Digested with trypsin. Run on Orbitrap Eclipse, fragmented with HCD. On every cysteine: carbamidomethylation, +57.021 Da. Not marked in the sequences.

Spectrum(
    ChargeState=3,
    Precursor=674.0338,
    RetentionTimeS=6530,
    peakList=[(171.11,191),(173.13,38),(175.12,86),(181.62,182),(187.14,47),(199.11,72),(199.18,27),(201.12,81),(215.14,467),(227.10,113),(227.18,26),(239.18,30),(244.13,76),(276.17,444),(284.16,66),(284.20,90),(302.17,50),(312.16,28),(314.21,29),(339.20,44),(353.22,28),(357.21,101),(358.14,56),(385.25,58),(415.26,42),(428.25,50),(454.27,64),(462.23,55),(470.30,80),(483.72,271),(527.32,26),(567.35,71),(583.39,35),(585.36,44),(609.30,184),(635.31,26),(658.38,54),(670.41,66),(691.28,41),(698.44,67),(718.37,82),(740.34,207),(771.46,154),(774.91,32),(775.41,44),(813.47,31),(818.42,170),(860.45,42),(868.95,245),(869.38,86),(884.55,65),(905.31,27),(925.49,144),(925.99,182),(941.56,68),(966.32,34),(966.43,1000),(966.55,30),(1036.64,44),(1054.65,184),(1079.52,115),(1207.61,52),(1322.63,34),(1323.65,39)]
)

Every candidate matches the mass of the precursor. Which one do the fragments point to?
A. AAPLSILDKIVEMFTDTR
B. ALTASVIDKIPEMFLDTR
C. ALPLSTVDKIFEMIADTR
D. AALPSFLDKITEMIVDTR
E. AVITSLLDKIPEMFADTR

Answer: E, AVITSLLDKIPEMFADTR. How many b and y ions does each candidate match? 3 for A, 3 for B, 3 for C, 4 for D and 24 for E.

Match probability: 99%
Peak identities: y1 175.12; y2 276.17; y4 462.23; y5 609.30; y6 740.34; y7 869.38; y8 966.43; y8 2+ 483.72; y9 1079.52; y10 1207.61; y11 1322.63; y12 2+ 718.37; y13 2+ 774.91; y14 2+ 818.42; y15 2+ 868.95; y16 2+ 925.49; b2 171.11; b3 284.20; b4 385.25; b6 585.36; b7 698.44; b8 813.47; b9 941.56; b10 1054.65; b5-H2O 454.27; b6-H2O 567.35; b10-H2O 1036.64; int(SL-CO) 173.13; int(IT-CO) 187.14; int(PE-CO) 199.11; int(LL-CO) 199.18; int(SL) 201.12; int(IT) 215.14; int(PE) 227.10; int(LL) 227.18; int(DK) 244.13; int(ITS-H2O) 284.16; int(ITS) 302.17; int(VIT) 314.21; int(LDK) 357.21; int(PEM) 358.14; int(ITSL) 415.26; int(LLDK) 470.30; int(PEMFAD) 691.28; y13 2+ isotope 775.41; y16 2+ isotope 925.99